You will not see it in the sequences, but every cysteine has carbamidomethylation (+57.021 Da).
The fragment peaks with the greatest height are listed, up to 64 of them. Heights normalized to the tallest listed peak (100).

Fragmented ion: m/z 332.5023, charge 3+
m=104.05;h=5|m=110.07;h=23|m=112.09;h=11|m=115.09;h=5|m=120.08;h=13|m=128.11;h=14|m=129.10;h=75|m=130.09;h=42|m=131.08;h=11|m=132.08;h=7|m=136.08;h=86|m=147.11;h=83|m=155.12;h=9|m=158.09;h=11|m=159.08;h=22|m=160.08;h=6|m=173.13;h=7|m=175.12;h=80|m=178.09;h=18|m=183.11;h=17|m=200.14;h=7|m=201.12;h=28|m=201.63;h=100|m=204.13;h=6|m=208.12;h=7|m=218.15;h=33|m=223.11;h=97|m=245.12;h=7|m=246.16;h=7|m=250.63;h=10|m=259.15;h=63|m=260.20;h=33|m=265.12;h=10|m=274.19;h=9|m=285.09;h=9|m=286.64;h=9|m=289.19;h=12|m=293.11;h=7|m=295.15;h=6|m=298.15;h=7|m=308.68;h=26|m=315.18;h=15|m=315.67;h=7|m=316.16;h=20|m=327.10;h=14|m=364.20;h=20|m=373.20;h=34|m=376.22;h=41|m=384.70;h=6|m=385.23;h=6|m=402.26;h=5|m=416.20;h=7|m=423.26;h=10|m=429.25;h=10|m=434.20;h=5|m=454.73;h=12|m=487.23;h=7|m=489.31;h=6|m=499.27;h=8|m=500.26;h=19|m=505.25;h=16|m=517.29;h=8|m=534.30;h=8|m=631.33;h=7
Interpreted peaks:
  112.09 R-NH3 immonium
  136.08 Y immonium
  158.09 y1-NH3
  175.12 y1
  201.63 y3 2+
  223.11 a2
  250.63 y4-NH3 2+
  259.15 y4 2+
  265.12 internal YE-CO
  293.11 internal YE
  308.68 y5 2+
  364.20 y6-H2O 2+
  373.20 y6 2+
  385.23 y3-NH3
  402.26 y3
  454.73 y7 2+
  499.27 y4-H2O
  500.26 y4-NH3
  517.29 y4
Peptide matches:
* SYEVN[Deamidated]ARR [confident]
Chemical formula: C41H66N14O15 | Mass error: +1.9 ppm | Bonds covered: 6 of 7 | Measured neutral mass: 994.485 Da

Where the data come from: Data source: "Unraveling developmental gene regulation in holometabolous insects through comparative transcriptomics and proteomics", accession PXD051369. The sample under study is from Bombyx mori. Sample details: material: whole animal; time: pupa, day 3 post-pupation; stage: pupa. enzyme=trypsin. The peptide ions were fragmented by HCD; the mass spectrometer was Orbitrap Exploris 480.